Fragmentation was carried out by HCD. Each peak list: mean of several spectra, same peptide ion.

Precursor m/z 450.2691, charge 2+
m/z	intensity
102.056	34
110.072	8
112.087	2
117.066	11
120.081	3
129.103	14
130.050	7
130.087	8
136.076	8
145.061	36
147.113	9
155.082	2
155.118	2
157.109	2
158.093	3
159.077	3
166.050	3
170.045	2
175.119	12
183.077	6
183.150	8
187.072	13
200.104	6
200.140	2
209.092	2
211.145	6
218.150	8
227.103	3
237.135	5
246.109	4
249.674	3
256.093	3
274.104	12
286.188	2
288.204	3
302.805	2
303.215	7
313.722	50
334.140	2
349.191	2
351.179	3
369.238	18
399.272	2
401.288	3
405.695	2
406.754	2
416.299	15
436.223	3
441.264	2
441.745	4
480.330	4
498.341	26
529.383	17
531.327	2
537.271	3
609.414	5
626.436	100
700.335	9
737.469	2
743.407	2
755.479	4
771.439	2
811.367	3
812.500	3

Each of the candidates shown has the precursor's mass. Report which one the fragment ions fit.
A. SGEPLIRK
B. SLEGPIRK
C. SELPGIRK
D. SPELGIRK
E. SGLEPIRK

A fits best.

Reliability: secure, 99%
Identified fragments: 102.06 = immonium E | 112.09 = immonium R-17 | 117.07 = a2 | 129.10 = y1-18 | 130.09 = y1-17 | 145.06 = b2 | 147.11 = y1 | 159.08 = GE-28 internal | 183.15 = PL-28 internal | 187.07 = GE internal | 209.09 = EP-18 internal | 211.15 = PL internal | 227.10 = EP internal | 246.11 = a3 | 256.09 = b3-18 | 274.10 = b3 | 286.19 = y2-17 | 303.22 = y2 | 313.72 = y5^2 | 369.24 = y6-18^2 | 399.27 = y3-17 | 406.75 = y7^2 | 416.30 = y3 | 441.26 = p-18^2 | 480.33 = PLIR internal | 529.38 = y4 | 609.41 = y5-17 | 626.44 = y5 | 737.47 = y6-18 | 755.48 = y6 | 812.50 = y7